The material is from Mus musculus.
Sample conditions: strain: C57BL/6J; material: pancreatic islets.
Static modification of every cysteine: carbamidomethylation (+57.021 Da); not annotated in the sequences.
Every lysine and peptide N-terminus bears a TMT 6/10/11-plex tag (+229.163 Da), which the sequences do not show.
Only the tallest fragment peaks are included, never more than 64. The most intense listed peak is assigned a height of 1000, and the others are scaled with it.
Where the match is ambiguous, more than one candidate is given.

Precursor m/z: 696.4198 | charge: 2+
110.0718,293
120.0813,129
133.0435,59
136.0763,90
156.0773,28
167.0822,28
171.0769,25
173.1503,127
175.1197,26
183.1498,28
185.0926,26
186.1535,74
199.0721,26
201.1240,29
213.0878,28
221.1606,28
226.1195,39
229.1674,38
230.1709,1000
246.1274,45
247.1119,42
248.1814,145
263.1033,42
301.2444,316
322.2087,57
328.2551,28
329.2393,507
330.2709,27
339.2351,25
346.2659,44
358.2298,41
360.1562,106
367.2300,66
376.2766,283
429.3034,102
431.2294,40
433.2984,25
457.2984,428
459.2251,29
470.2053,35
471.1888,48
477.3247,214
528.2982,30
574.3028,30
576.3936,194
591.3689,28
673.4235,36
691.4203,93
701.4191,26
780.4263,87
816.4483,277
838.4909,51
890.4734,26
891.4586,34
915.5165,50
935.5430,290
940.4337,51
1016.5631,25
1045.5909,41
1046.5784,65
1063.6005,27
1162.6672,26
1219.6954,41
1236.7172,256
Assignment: VQPFN(+0.98)VTK
Confidence: 99%
Modified residues: deamidation on N5; Formula: C59[13C]8H108N12[15N]2O17; Monoisotopic mass: 1390.8226 Da; Precursor mass error: +1.8 ppm; Species: Mus musculus; Stretches of unproven order: none
Peaks accounted for:
376.2766 y1
477.3247 y2
576.3936 y3
691.4203 y4
838.4909 y5
935.5430 y6
1063.6005 y7
329.2393 b1
457.2984 b2
701.4191 b4
816.4483 b5
915.5165 b6
1016.5631 b7
1045.5909 y7-H2O
1046.5784 y7-NH3
301.2444 a1
429.3034 a2
673.4235 a4
201.1240 internal VT
226.1195 internal QP
263.1033 internal FN(+0.98)
360.1562 internal PFN(+0.98)
459.2251 internal PFN(+0.98)V
120.0813 imm(F)
230.1709 whole tag